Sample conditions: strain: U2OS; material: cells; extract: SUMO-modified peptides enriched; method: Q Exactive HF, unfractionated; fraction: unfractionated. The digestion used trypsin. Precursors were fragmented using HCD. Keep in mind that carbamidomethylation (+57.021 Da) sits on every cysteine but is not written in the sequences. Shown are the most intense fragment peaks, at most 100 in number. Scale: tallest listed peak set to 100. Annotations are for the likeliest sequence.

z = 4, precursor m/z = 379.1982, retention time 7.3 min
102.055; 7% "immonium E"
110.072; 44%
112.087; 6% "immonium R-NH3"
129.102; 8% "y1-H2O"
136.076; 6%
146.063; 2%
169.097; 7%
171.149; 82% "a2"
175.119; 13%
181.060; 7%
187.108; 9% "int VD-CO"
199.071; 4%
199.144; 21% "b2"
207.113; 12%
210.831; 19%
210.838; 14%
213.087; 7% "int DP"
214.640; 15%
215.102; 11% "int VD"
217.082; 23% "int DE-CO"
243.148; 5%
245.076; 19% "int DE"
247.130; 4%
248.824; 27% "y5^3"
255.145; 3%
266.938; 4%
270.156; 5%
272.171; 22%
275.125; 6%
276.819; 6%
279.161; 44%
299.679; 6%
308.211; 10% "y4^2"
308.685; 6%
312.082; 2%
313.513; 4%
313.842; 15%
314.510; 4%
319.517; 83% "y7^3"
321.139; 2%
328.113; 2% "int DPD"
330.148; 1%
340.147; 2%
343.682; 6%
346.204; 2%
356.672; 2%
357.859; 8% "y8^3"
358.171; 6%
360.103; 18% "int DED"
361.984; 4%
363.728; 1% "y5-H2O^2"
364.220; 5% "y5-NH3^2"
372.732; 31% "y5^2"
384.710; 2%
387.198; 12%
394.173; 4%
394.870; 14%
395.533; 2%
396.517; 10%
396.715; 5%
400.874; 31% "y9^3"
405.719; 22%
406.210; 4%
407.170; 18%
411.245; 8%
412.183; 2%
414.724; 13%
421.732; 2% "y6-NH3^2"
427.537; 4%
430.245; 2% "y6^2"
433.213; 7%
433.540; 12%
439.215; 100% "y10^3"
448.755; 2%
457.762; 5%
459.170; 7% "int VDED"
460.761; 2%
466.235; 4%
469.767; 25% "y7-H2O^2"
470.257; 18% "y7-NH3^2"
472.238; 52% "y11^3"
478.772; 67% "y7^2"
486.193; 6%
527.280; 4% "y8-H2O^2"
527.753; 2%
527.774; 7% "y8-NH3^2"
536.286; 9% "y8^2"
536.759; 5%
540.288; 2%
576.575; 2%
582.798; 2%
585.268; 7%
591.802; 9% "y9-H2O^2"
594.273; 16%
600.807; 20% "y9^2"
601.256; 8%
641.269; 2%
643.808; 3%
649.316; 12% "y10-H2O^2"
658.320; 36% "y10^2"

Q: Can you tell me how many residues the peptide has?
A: Peptide length = 12 residues.

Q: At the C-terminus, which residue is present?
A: K, lysine.

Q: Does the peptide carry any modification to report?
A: No modifications to list.

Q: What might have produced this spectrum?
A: VVDEDPDERRRK
Confidence: very high, 99%

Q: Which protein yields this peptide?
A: Cyclic AMP-responsive element-binding protein 5 (CREB5, Q02930), residues 369 to 380.

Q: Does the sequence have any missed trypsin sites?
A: missed=3; after R9, R10 and R11.

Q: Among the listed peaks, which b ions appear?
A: b2.